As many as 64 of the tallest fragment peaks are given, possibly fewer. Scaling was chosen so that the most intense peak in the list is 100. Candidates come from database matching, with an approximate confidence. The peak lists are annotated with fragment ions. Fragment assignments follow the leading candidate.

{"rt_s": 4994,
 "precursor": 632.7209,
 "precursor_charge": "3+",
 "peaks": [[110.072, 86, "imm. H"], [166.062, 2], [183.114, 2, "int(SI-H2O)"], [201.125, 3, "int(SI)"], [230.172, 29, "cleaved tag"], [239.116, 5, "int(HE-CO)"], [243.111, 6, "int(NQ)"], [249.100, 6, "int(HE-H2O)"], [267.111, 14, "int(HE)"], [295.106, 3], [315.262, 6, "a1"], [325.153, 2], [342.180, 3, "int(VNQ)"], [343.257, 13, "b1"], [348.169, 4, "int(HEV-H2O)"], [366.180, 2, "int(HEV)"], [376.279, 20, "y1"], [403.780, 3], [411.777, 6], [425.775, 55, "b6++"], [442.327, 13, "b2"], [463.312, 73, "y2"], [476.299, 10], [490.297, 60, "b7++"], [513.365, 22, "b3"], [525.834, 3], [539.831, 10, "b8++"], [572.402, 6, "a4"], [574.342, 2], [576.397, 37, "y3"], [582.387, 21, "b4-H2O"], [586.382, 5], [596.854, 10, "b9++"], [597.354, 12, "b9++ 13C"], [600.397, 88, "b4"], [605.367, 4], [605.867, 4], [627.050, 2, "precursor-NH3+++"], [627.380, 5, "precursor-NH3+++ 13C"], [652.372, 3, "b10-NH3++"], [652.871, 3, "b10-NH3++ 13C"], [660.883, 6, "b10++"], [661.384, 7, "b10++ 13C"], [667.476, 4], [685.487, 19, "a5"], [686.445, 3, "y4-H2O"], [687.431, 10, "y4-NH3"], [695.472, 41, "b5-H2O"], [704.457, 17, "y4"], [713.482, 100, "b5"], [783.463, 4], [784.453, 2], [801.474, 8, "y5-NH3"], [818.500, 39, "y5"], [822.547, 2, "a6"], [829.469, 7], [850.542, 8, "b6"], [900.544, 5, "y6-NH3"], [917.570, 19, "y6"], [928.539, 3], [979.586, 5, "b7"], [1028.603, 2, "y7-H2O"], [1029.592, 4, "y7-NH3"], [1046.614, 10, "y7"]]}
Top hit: [+229.1629]-IVASIHEVNQISK[+229.1629]
Certainty: 0.99
PTMs: a TMT 6/10/11-plex tag on the N-terminus and a TMT 6/10/11-plex tag on K13
Elemental formula: C79[13C]8H148N20[15N]2O24
Monoisotopic mass: 1895.1246 Da
Precursor error: +8.6 ppm
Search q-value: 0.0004
Organism: Desulfitobacterium hafniense
Precursor neutral mass: 1895.141 Da

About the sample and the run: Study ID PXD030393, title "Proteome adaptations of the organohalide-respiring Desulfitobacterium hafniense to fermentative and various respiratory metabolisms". This sample is of Desulfitobacterium hafniense DCB-2 origin. Sample conditions: strain: DCB-2; material: cells; extract: OFF-Gel peptide fraction; fraction: 09. The protease here was trypsin. MS/MS on Orbitrap Fusion Lumos, fragmentation by HCD.